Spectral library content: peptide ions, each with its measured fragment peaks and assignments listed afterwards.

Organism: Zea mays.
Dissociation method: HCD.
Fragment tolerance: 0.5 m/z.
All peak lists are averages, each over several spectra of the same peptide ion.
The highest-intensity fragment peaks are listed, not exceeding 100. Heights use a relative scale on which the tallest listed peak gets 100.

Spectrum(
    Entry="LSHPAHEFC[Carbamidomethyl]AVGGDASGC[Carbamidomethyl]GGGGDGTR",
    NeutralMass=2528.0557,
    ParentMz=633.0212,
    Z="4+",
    mz=[129.2, 133.9, 147.2, 157.2, 159.1, 175.2, 176.0, 178.2, 201.2, 210.1, 233.2, 249.2, 261.1, 301.2, 320.2, 329.2, 333.2, 334.3, 338.3, 360.4, 369.1, 370.1, 374.2, 386.9, 388.1, 403.6, 409.9, 417.3, 418.9, 430.0, 448.3, 459.2, 460.4, 471.2, 473.5, 475.7, 476.7, 487.2, 494.8, 505.3, 506.2, 508.3, 517.3, 519.3, 526.4, 530.5, 540.4, 541.3, 546.6, 559.3, 561.7, 562.4, 563.4, 566.9, 569.4, 575.9, 577.0, 582.3, 583.4, 600.7, 601.4, 611.2, 612.0, 615.4, 616.4, 618.4, 619.4, 620.4, 624.1, 625.5, 626.5, 653.8, 654.5, 658.4, 659.5, 676.4, 677.4, 678.4, 682.6, 705.0, 731.4, 740.1, 740.9, 775.6, 813.4, 819.3, 836.4, 837.4, 838.5, 876.7, 877.7, 878.6, 879.5, 893.5, 894.5, 919.5, 980.5, 1141.6, 1150.6, 1249.6],
    intensity=[9, 10, 4, 4, 5, 10, 32, 4, 5, 10, 8, 4, 10, 4, 6, 5, 29, 4, 9, 6, 20, 9, 6, 9, 4, 4, 5, 4, 5, 5, 5, 4, 5, 5, 4, 4, 4, 6, 9, 12, 4, 5, 4, 7, 6, 18, 25, 6, 5, 4, 5, 18, 5, 4, 9, 34, 4, 4, 4, 6, 10, 9, 7, 10, 6, 14, 33, 7, 5, 25, 5, 5, 4, 5, 7, 69, 22, 4, 8, 4, 6, 30, 6, 13, 6, 4, 14, 5, 4, 10, 8, 100, 38, 10, 4, 4, 4, 4, 8, 5],
    label=["", "", "", "y1-H2O", "", "y1", "", "", "b2", "", "", "", "", "", "", "", "y3", "", "b3", "", "", "", "", "b7²⁺", "", "", "", "b4-H2O", "", "", "y4", "", "", "", "", "", "", "", "", "y5", "y5 isotope", "", "", "", "", "", "b9²⁺", "", "", "", "", "y6", "y6 isotope", "", "", "b10²⁺", "", "", "", "", "y7-H2O", "", "", "a6", "", "", "y7", "y7 isotope", "", "b11²⁺ or b6-H2O", "", "", "", "y8-H2O", "", "y8", "y8 isotope", "", "", "", "", "b14²⁺", "", "b15²⁺", "", "", "y9", "y9 isotope", "", "", "", "", "", "y10", "y10 isotope", "b8", "y11", "", "b10", "b11"]
)
Confidence: confident